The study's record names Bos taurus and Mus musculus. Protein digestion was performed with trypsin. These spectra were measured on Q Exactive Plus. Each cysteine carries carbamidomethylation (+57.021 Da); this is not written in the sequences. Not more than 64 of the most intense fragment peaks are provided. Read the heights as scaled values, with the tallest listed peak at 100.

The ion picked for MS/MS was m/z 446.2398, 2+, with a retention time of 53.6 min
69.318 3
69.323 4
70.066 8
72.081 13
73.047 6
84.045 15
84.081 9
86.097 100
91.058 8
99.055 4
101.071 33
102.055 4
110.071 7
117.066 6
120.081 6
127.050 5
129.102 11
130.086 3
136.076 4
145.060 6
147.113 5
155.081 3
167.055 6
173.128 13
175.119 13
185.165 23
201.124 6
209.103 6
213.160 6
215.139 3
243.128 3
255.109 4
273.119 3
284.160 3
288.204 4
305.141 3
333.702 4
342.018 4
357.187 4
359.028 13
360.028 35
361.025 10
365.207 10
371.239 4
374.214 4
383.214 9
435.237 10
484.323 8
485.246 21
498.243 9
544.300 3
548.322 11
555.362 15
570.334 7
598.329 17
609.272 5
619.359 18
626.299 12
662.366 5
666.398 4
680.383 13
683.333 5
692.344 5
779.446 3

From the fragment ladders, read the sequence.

The precursor is at m/z 446.2398, its charge is 2+, and its neutral mass is 890.465 Da.

We read the y series from the C-terminus, starting from water plus a proton (19.018):
y1 175.119: +156.101 = R
y2 288.204: +113.085 = L/I
y3 435.237: +147.033 = M(+15.99)
y4 548.322: +113.085 = L/I
y5 619.359: +71.037 = A
From the end of the y ladder to the whole peptide (MH+): 272.11 = a gap, not read here

b series, read from the N-terminus, starting from a proton (1.007):
b2 145.060: +144.053 = tentatively G + S, order unknown
b3 273.119: +128.059 = Q

From these steps alone: <144.053>QALM(ox)LR. I and L are not distinguished.

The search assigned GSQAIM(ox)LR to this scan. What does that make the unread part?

GS accounts for the 144.053 gap (calc. 144.053).
Total: 890.464 Da calculated, 890.465 Da from the precursor.

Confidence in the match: 0.99
Annotation: y1 +R = 175.119; y2 +L = 288.204; y3 +M(ox) = 435.237; y4 +I = 548.322; y5 +A = 619.359; y6 2+ +Q = 374.214; b2 +GS = 145.060; b3 +Q = 273.119; y3-CH4SO = 371.239; y4-CH4SO = 484.323; y5-CH4SO = 555.362; b2-H2O = 127.050; b3-H2O = 255.109; a2 = 117.066; imm Q-NH3 = 84.045; imm L/I = 86.097; imm Q = 101.071
Likely also present: RAEQLLQDAHR (3+), giving b3 = 357.187; y3 = 383.214; b4 = 485.246; y4 = 498.243; b5 = 598.329; y5 = 626.299